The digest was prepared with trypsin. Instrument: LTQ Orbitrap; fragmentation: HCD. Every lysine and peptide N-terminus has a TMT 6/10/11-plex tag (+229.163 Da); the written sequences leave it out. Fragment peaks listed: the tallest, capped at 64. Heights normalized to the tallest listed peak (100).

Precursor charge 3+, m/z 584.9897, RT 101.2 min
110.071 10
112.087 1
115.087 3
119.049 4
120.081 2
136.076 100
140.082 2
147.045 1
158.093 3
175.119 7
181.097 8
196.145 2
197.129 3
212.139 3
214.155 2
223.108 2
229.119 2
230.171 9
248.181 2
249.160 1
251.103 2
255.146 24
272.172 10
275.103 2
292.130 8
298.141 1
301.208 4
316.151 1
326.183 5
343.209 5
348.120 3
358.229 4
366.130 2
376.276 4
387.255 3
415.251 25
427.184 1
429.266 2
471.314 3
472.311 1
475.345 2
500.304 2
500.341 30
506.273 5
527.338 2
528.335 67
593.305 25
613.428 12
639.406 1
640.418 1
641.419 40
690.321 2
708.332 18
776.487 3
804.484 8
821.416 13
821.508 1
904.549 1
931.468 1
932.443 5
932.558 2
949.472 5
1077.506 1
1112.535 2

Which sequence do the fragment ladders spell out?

Precursor: m/z 584.9897; charge: 3+; neutral mass: 1751.947 Da.

y ions, from the C-terminus, starting at water plus a proton (19.018):
y1 175.119: +156.101 = R
y2 272.172: +97.053 = P
y3 343.209: +71.037 = A
y4 506.273: +163.064 = Y
y5 593.305: +87.032 = S
y6 708.332: +115.027 = D
y7 821.416: +113.084 = L/I
y8 949.472: +128.056 = Q
y9 1112.535: +163.063 = Y
Between the last y ion and the whole peptide (MH+): 640.42 = a gap, not read here

b ions in order from the N-terminus, measured from a proton (1.007):
b1 301.208: +300.201 = A with the terminal +229.16
b2 358.229: +57.021 = G
b3 415.251: +57.022 = G
b4 528.335: +113.084 = L/I
b5 641.419: +113.084 = L/I
b6 804.484: +163.065 = Y

The matched sequence, AGGLIYQLDSYAPR, has a theoretical mass of 1751.941 Da. Caveat: nothing in these steps tells L from I.

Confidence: 99%
What each peak is:
175.119: y1
272.172: y2
343.209: y3
506.273: y4
593.305: y5
708.332: y6
821.416: y7
949.472: y8
1112.535: y9
301.208: b1
358.229: b2
415.251: b3
528.335: b4
641.419: b5
804.484: b6
158.093: y1-NH3
255.146: y2-NH3
326.183: y3-NH3
690.321: y6-H2O
931.468: y8-H2O
932.443: y8-NH3
387.255: a3
500.341: a4
613.428: a5
776.487: a6
223.108: internal SY-CO
229.119: internal LD
251.103: internal SY
292.130: internal YQ
298.141: internal LDS-H2O
316.151: internal LDS
348.120: internal DSY-H2O
366.130: internal DSY
112.087: R-NH3 immonium
136.076: Y immonium
230.171: tag ion